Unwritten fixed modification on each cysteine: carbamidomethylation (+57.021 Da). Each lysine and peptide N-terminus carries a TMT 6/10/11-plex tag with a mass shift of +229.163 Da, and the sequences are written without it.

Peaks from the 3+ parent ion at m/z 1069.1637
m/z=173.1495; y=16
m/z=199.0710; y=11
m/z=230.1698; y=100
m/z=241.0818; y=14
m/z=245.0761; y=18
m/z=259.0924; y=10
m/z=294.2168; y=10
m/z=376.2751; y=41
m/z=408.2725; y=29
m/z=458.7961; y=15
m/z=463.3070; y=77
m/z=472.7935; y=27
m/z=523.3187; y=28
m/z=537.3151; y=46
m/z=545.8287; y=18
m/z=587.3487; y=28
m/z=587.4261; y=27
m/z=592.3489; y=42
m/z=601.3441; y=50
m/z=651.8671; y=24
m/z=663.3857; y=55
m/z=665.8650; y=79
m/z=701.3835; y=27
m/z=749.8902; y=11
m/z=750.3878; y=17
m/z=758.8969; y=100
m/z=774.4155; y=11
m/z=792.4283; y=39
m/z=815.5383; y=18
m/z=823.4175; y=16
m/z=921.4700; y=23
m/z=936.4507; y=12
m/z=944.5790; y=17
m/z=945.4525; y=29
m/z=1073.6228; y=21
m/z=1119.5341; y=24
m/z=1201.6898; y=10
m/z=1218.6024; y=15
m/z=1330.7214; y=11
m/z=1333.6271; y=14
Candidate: KVEEEQEADEEDVS(ph)EEEAESK (confident, 99%)
Modifications: phosphorylation on S14; Molecular formula: C121[13C]12H213N27[15N]3O58P; Calculated monoisotopic mass: 3204.4691 Da; Protein match: Thioredoxin-related transmembrane protein 1 (TMX1, Q9H3N1); Observed mass: 3204.469 Da
Fragment ions:
m/z=173.1495; y=16; id=n/a
m/z=199.0710; y=11; id=n/a
m/z=230.1698; y=100; id=cleaved tag
m/z=241.0818; y=14; id=int. EE-H2O
m/z=245.0761; y=18; id=int. DE
m/z=259.0924; y=10; id=int. EE
m/z=294.2168; y=10; id=b1²⁺
m/z=376.2751; y=41; id=y1
m/z=408.2725; y=29; id=b3²⁺
m/z=458.7961; y=15; id=n/a
m/z=463.3070; y=77; id=y2
m/z=472.7935; y=27; id=b4²⁺
m/z=523.3187; y=28; id=n/a
m/z=537.3151; y=46; id=b5²⁺
m/z=545.8287; y=18; id=n/a
m/z=587.3487; y=28; id=n/a
m/z=587.4261; y=27; id=b1
m/z=592.3489; y=42; id=y3
m/z=601.3441; y=50; id=b6²⁺
m/z=651.8671; y=24; id=n/a
m/z=663.3857; y=55; id=y4
m/z=665.8650; y=79; id=b7²⁺
m/z=701.3835; y=27; id=b8²⁺
m/z=749.8902; y=11; id=b9-H2O²⁺
m/z=750.3878; y=17; id=b9-NH3²⁺
m/z=758.8969; y=100; id=b9²⁺
m/z=774.4155; y=11; id=y5-H2O
m/z=792.4283; y=39; id=y5
m/z=815.5383; y=18; id=b3
m/z=823.4175; y=16; id=b10²⁺
m/z=921.4700; y=23; id=y6
m/z=936.4507; y=12; id=b12-H2O²⁺
m/z=944.5790; y=17; id=b4
m/z=945.4525; y=29; id=b12²⁺
m/z=1073.6228; y=21; id=b5
m/z=1119.5341; y=24; id=y8-H3PO4
m/z=1201.6898; y=10; id=b6
m/z=1218.6024; y=15; id=y9-H3PO4
m/z=1330.7214; y=11; id=b7
m/z=1333.6271; y=14; id=y10-H3PO4

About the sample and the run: The sample derives from Homo sapiens. Recorded for this sample: strain: HuCCT1; material: biliary tract cancer cells; extract: IMAC phosphopeptide enrichment. Enzymatic digestion was performed using trypsin. The instrument was Q Exactive.